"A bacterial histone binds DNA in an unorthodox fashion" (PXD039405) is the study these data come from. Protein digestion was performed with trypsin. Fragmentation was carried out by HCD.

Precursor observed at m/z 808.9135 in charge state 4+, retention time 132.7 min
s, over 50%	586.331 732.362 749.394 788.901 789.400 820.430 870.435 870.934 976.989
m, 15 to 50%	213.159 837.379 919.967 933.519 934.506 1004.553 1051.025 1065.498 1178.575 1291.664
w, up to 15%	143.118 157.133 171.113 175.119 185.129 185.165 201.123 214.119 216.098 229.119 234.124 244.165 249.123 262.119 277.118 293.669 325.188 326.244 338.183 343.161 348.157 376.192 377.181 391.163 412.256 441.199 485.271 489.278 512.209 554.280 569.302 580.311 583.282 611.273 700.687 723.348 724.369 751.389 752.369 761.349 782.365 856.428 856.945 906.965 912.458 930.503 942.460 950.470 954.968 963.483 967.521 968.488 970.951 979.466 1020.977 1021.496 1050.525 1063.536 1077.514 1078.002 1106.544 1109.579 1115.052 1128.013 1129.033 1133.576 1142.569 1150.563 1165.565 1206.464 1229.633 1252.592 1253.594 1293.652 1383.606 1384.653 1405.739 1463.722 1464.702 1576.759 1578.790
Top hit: TSDAHVIRPELEDIYVNFEALAYPLNSR
How sure: 0.99
Error: +1.5 ppm | Explained intensity: 67% | Taxon: Bdellovibrio bacteriovorus | Order not shown by the fragments: T1-H5, R8-D13, N26-S27
Ions assigned: {"175.119": "y1", "376.192": "y3", "489.278": "y4", "586.331": "y5", "293.669": "y5^2", "749.394": "y6", "820.430": "y7", "933.519": "y8", "1004.553": "y9", "512.209": "b5", "611.273": "b6", "724.369": "b7", "1463.722": "b13", "732.362": "b13^2", "788.901": "b14^2", "870.435": "b15^2", "919.967": "b16^2", "976.989": "b17^2", "1050.525": "b18^2", "700.687": "b18^3", "1115.052": "b19^2", "1150.563": "b20^2", "569.302": "y5-NH3", "723.348": "b13-H2O^2", "583.282": "a6", "157.133": "int AL-CO", "185.129": "int AL", "185.165": "int VI-CO", "201.123": "int DI-CO", "213.159": "int VI", "214.119": "int VN", "229.119": "int DI", "234.124": "int NF-CO", "249.123": "int FE-CO", "262.119": "int NF", "277.118": "int FE", "325.188": "int PLN", "348.157": "int FEA", "377.181": "int YVN", "391.163": "int NFE", "789.400": "b14^2+i", "870.934": "b15^2+i", "1051.025": "b18^2+i"}